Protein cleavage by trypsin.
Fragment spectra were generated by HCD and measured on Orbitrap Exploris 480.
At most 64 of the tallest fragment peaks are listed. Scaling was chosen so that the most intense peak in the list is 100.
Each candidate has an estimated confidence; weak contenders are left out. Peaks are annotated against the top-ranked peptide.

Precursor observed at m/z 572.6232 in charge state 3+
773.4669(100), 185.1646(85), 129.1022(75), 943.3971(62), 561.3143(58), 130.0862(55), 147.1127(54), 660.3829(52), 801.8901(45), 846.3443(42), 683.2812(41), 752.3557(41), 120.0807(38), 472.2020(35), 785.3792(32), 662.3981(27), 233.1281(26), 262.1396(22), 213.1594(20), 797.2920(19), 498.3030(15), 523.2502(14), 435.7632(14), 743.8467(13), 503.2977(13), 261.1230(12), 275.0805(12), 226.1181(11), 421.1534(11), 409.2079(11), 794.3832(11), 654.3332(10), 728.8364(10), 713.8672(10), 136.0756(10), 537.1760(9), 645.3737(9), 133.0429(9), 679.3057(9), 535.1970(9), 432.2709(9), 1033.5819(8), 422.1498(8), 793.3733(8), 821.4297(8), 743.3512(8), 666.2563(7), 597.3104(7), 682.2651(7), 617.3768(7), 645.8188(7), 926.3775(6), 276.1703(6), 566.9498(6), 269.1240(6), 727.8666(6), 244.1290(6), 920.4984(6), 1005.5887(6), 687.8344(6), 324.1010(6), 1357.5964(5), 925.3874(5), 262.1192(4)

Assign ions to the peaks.
y_1: 147.1127
y_2: 262.1396
y_3: 409.2079
y_4: 523.2502
y_5: 683.2812
y_6: 846.3443
y_7: 943.3971
y_7^2: 472.2020
y_10^2: 687.8344
y_11^2: 752.3557
y_12^2: 801.8901
b_2: 213.1594
b_4: 498.3030
b_5: 645.3737
b_6: 773.4669
b_7^2: 435.7632
b_8: 1033.5819
b_9^2: 597.3104
b_10^2: 654.3332
b_11^2: 727.8666
b_12^2: 785.3792
y_1-H2O: 129.1022
y_1-NH3: 130.0862
y_2-H2O: 244.1290
y_5-NH3: 666.2563
y_7-H2O: 925.3874
y_7-NH3: 926.3775
y_11-H2O^2: 743.3512
y_11-NH3^2: 743.8467
y_12-NH3^2: 793.3733
b_10-NH3^2: 645.8188
a_2: 185.1646
a_5: 617.3768
a_8: 1005.5887
parent-NH3^3: 566.9498
internal-PY-CO: 233.1281
internal-PY: 261.1230
internal-NF: 262.1192
internal-C[Carbamidomethyl]N: 275.0805
internal-FK: 276.1703
internal-YC[Carbamidomethyl]: 324.1010
internal-PYC[Carbamidomethyl]: 421.1534
internal-C[Carbamidomethyl]NF: 422.1498
internal-RFK: 432.2709
internal-PYC[Carbamidomethyl]N: 535.1970
internal-C[Carbamidomethyl]NFD: 537.1760
internal-ERFK: 561.3143
internal-PYC[Carbamidomethyl]NF: 682.2651
internal-PYC[Carbamidomethyl]NFD: 797.2920
immonium F: 120.0807
immonium C(cam): 133.0429
immonium Y: 136.0756

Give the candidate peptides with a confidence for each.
{"LVERFKPYC[Carbamidomethyl]NFDK": "99%"}

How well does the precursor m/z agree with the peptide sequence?
Theory gives m/z 572.6240; the error is then -1.4 ppm.

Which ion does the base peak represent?
The peak at m/z 773.4669 is b_6: the first 6 residues (LVERFK), charge 1+.

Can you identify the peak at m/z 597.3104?
m/z 597.3104 is labelled b_9^2, which refers to the first 9 residues (LVERFKPYC), charge 2+.

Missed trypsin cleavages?
The count is 1, after R4.